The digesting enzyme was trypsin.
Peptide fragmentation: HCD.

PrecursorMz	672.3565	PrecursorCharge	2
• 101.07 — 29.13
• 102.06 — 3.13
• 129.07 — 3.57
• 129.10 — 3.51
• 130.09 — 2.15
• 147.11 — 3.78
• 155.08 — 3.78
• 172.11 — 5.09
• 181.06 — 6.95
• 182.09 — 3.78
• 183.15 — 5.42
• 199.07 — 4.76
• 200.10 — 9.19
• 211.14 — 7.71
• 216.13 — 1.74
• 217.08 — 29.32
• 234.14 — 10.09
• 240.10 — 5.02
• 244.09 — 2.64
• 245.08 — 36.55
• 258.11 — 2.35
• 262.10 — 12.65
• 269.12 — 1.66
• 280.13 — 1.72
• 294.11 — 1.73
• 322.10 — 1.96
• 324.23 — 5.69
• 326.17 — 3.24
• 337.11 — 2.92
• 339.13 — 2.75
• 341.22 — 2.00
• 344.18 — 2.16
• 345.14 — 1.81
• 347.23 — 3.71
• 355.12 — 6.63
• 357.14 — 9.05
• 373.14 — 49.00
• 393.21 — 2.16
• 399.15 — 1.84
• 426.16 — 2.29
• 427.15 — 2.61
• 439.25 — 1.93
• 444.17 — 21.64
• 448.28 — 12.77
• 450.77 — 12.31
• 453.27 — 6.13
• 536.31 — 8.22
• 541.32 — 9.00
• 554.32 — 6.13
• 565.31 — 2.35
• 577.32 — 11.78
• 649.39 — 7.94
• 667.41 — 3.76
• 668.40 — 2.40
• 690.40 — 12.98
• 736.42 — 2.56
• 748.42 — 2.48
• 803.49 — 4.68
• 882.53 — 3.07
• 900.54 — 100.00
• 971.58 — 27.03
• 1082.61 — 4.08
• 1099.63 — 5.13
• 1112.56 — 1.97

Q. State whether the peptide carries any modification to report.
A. No, none to report.

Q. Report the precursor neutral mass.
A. The expression (m/z − 1.00728) × 2 evaluates to 1342.698 Da.

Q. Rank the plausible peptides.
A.
1. DEQAPLLETISK, firm

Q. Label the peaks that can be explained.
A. 900.54 (y8), 373.14 (b3), 245.08 (b2), 217.08 (a2), 101.07 (Q immonium), 971.58 (y9), 444.17 (b4), 690.40 (y6), 448.28 (y4), 450.77 (y8++), 577.32 (y5), 234.14 (y2), 200.10 (internal-QA), 541.32 (y10-H2O++), 211.14 (internal-PL), 355.12 (b3-H2O), 453.27 (internal-PLLE), 554.32 (internal-PLLET), 324.23 (internal-PLL), 183.15 (internal-PL-CO), 1099.63 (y10), 172.11 (internal-QA-CO), 240.10 (internal-EQ-H2O), 803.49 (y7), 1082.61 (y10-NH3), 147.11 (y1), 667.41 (internal-PLLETI), 347.23 (y3), 129.10 (y1-H2O), 326.17 (internal-LET-H2O), 102.06 (E immonium), 882.53 (y8-H2O), 427.15 (b4-NH3), 258.11 (internal-EQ), 426.16 (b4-H2O), 344.18 (internal-LET), 130.09 (y1-NH3), 345.14 (a3), 216.13 (y2-H2O)

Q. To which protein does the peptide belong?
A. Glutamate-rich protein 5 (ERICH5, Q6P6B1), residues 212 to 223.